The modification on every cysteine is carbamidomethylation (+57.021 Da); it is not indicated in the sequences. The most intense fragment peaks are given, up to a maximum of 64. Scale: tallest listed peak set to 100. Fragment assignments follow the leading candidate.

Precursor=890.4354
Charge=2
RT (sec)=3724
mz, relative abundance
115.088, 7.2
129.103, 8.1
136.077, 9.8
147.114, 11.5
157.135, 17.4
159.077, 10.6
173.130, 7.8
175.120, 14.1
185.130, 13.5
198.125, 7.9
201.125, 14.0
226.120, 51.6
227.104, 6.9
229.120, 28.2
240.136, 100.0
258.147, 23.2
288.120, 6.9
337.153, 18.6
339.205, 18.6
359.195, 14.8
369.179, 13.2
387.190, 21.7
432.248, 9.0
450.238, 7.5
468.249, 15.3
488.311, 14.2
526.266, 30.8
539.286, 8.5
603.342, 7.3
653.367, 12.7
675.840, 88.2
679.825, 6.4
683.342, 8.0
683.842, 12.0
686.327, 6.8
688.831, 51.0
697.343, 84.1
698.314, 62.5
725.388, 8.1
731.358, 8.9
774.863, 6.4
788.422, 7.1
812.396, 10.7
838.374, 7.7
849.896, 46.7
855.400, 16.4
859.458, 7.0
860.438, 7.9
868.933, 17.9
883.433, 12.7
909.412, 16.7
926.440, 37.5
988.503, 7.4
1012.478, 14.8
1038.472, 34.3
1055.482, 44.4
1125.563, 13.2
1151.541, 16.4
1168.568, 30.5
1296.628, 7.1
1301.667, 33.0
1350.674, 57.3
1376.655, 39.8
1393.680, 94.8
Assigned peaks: 175.120 -> y1; 526.266 -> y4; 698.314 -> y6; 855.400 -> y7; 926.440 -> y8; 1055.482 -> y9; 1168.568 -> y10; 1296.628 -> y11; 1393.680 -> y12; 697.343 -> y12++; 159.077 -> b2; 258.147 -> b3; 387.190 -> b4; 725.388 -> b7; 838.374 -> y7-NH3; 909.412 -> y8-NH3; 1151.541 -> y10-NH3; 1376.655 -> y12-NH3; 688.831 -> y12-NH3++; 240.136 -> b3-H2O; 369.179 -> b4-H2O; 359.195 -> a4; 173.130 -> int TV-CO; 198.125 -> int PQ-CO; 201.125 -> int TV; 226.120 -> int PQ; 227.104 -> int EP; 229.120 -> int VE; 339.205 -> int PQL; 468.249 -> int EPQL; 539.286 -> int PQLEA; 136.077 -> imm. Y
Peptide: GTVEPQLEAR[Deamidated]GDSTYR (99%)
Calculated mass: 1778.8435 Da
Precursor error: +7.2 ppm
Intensity explained: 63%
Source protein: Filamin-A (FLNA, P21333)
Precursor neutral mass: 1778.856 Da

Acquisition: This one is from Homo sapiens. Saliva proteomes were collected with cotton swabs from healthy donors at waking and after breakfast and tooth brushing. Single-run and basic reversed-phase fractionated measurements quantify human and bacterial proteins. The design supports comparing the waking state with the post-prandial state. Experimental condition: material: saliva; clinical group: healthy; fraction: 8. The proteins had been digested by trypsin. Peptide fragmentation: HCD.